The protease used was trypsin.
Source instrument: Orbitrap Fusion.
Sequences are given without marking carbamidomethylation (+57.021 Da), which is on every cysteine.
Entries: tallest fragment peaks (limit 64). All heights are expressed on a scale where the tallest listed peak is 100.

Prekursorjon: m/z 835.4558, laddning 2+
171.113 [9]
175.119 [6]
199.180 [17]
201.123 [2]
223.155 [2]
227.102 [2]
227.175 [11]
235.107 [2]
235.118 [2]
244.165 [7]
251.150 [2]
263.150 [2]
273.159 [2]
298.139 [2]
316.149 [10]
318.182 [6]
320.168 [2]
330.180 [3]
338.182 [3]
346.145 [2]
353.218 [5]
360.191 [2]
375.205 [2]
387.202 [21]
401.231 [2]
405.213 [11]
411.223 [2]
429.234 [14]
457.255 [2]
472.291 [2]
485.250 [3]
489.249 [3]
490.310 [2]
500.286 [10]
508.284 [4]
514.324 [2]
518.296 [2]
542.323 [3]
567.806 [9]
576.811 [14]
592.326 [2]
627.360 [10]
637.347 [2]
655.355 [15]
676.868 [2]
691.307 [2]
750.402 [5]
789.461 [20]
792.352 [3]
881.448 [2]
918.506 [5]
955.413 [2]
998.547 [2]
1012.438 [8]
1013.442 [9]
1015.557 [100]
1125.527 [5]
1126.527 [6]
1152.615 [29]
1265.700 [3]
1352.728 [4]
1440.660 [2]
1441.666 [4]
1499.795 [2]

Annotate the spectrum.
171.113 [b2] | 175.119 [y1] | 201.123 [SI internal] | 223.155 [IH-CO internal] | 227.102 [PE internal] | 235.107 [FS internal] | 235.118 [HP internal] | 251.150 [IH internal] | 318.182 [b3] | 338.182 [SIH internal] | 387.202 [b4-H2O] | 405.213 [b4] | 485.250 [FSIH internal] | 500.286 [b5-H2O] | 508.284 [y9++] | 518.296 [b5] | 567.806 [y10-H2O++] | 576.811 [y10++] | 627.360 [a6] | 637.347 [b6-H2O] | 655.355 [b6] | 676.868 [y12++] | 750.402 [y13++] | 789.461 [y7] | 881.448 [b8] | 918.506 [y8] | 1015.557 [y9] | 1152.615 [y10] | 1265.700 [y11] | 1352.728 [y12] | 1499.795 [y13]

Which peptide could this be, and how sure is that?
  AVFSIHPEPFTVVAR (secure)
Apparently also in the isolation window: IISDIIGYTSDNMPK, charge 2, m/z 833.92; its peaks: 227.175 [b2] | 244.165 [y2] | 375.205 [y3] | 429.234 [b4] | 489.249 [y4] | 691.307 [y6] | 792.352 [y7] | 955.413 [y8] | 1012.438 [y9] | 1125.527 [y10] | 1440.660 [y13]